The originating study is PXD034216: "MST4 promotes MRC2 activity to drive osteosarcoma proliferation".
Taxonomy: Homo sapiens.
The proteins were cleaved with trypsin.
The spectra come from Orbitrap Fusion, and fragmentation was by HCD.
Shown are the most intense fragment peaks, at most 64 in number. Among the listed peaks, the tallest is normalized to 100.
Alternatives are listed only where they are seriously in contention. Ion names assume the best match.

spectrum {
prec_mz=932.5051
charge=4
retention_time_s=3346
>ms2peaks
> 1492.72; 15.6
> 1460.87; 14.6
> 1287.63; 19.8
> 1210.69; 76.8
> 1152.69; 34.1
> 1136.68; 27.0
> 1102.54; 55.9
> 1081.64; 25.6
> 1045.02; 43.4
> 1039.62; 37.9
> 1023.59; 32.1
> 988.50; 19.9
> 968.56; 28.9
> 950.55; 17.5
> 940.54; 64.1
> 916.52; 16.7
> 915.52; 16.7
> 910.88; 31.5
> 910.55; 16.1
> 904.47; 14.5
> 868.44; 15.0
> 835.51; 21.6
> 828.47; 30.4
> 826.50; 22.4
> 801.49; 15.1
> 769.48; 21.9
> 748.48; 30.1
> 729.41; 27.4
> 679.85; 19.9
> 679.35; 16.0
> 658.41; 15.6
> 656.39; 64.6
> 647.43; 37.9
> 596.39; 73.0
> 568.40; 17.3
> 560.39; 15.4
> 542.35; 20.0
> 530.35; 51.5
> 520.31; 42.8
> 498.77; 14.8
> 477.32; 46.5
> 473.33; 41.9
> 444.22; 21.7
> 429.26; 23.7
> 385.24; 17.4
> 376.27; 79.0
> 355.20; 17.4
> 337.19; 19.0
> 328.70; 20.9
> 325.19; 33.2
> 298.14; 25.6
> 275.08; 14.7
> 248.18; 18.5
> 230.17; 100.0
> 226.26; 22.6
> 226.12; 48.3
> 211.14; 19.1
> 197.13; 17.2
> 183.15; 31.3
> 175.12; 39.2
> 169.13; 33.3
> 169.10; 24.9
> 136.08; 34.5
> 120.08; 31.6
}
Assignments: {"y(1)+": 376.27, "y(2)+": 477.32, "y(4)+": 647.43, "y(5)+": 748.48, "y(6)+": 835.51, "y(8)+": 1023.59, "y(9)+": 1136.68, "b(4)+": 596.39, "b(8)+": 968.56, "b(9)+": 1081.64, "b(10)+": 1210.69, "b(8)-H2O+": 950.55, "a(4)+": 568.40, "EPA internal": 298.14, "PQV internal": 325.19, "intact tag": 230.17}
Candidates:
1. (tmt)-LGPVPSSTIEPAEAQSASSDLPQVLSTSTGLTK(tmt), probability 0.90
Mods: a TMT 6/10/11-plex tag on the N-terminus and a TMT 6/10/11-plex tag on K33
Calculated mass: 3725.9981 Da
Precursor error: -1.8 ppm
Explained intensity: 34%
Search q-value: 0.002
Measured neutral mass: 3725.991 Da